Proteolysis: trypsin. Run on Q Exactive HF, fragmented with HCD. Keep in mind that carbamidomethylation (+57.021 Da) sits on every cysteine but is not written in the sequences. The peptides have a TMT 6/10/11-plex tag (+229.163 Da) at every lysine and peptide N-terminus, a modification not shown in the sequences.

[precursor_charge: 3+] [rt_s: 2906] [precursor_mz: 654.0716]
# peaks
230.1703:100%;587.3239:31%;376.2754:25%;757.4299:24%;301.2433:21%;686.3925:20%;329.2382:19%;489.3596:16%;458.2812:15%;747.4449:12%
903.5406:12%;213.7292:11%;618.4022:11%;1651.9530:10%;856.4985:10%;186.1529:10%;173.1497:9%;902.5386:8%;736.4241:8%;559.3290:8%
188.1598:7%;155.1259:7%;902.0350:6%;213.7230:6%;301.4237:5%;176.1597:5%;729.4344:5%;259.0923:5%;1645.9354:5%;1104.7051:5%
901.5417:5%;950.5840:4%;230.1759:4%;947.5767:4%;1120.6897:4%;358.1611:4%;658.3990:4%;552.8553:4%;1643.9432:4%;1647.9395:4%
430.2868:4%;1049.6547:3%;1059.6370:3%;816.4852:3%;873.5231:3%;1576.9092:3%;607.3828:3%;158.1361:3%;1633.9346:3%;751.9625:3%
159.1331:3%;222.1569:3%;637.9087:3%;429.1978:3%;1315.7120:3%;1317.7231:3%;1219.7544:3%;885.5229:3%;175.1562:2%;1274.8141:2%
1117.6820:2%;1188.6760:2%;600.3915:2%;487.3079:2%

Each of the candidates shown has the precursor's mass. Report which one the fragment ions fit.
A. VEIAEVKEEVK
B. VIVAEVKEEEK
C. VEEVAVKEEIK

Option C.

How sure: very strong, 99%
What each peak is:
230.17  tag ion
259.09  internal EE
301.24  a1+
329.24  b1+
358.16  internal EEV
376.28  y1+
429.20  internal EEVA
430.29  a2+
458.28  b2+
487.31  internal KE
489.36  y2+
552.86  y5++
559.33  a3+
587.32  b3+
600.39  y3-H2O+
607.38  b7++
618.40  y3+
637.91  y7++
658.40  a4+
686.39  b4+
729.43  y4-H2O+
736.42  b9++
747.44  y4+
751.96  y9++
757.43  b5+
816.49  y10++
856.50  b6+
1104.71  y5+
1274.81  y7+